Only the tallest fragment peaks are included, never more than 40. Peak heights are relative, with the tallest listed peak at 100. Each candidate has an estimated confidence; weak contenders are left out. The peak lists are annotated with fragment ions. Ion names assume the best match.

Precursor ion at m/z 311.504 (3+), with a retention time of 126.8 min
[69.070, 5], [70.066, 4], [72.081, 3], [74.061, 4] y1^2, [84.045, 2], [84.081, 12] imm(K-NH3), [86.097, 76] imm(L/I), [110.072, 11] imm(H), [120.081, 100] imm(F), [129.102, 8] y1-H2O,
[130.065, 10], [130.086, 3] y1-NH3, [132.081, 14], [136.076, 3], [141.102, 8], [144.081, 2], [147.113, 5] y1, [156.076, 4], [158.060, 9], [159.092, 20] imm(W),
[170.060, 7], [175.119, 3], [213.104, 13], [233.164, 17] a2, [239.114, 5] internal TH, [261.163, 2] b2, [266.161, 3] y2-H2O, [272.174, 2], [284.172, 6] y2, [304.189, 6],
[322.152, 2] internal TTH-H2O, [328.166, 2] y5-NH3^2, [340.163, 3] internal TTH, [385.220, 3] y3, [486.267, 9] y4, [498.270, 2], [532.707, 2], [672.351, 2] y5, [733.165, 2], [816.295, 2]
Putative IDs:
- FIWTTHK (99%)
Modifications: none
Chemical formula: C46H65N11O10
Calculated monoisotopic mass: 931.4916 Da
Intensity explained: 74%
Source protein: NADH dehydrogenase [ubiquinone] 1 alpha subcomplex subunit 12 (NDUFA12, A0A5F4VZP2)
Location: 167-173
Organism: Callithrix jacchus
Measured neutral mass: 931.490 Da

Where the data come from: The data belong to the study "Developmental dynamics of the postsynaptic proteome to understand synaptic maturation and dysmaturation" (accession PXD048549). The study's record names Callithrix jacchus and Mus musculus. Digested with trypsin. The measurements used Q Exactive HF-X as the mass spectrometer and HCD for fragmentation.